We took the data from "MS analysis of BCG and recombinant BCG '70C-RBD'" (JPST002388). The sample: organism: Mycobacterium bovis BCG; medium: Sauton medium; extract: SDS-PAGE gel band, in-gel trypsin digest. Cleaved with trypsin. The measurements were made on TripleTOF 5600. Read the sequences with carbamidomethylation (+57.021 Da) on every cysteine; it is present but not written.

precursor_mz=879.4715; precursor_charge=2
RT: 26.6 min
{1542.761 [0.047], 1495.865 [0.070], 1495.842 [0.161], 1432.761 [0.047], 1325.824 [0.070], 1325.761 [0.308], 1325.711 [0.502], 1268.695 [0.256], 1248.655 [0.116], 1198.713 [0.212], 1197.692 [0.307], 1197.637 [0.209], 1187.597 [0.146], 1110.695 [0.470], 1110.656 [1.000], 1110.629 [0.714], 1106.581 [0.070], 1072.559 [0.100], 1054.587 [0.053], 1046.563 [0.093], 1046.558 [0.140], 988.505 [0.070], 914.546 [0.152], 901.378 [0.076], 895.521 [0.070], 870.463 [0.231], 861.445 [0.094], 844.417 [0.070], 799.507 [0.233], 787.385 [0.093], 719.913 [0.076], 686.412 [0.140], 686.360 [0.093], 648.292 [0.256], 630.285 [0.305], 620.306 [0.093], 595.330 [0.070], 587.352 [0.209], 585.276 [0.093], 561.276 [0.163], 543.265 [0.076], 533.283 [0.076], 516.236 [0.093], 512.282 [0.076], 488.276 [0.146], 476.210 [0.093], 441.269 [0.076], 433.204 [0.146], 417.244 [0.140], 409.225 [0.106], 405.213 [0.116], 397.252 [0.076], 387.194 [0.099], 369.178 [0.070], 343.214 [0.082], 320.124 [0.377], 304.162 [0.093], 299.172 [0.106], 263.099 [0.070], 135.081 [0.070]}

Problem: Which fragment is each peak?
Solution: 263.099 [b2], 299.172 [GLGA internal], 304.162 [y2], 320.124 [b3], 405.213 [a4], 417.244 [y3], 433.204 [b4], 488.276 [y4], 543.265 [b6-H2O], 561.276 [b6], 587.352 [y5], 620.306 [a7], 630.285 [b7-H2O], 648.292 [b7], 686.412 [y6], 719.913 [y14++], 799.507 [y7], 844.417 [b9], 870.463 [p-H2O++], 914.546 [y8], 1110.656 [y10], 1197.692 [y11], 1325.761 [y13], 1495.842 [y15]

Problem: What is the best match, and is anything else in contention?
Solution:
* FDGLGASPVDLVVALER (confidence 99%)

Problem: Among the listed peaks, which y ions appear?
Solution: y2, y3, y4, y5, y6, y7, y8, y10, y11, y13, y14 and y15.

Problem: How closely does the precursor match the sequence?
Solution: -4.3 ppm, based on a calculated m/z of 879.4753.

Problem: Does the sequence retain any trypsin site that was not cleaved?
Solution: No, none.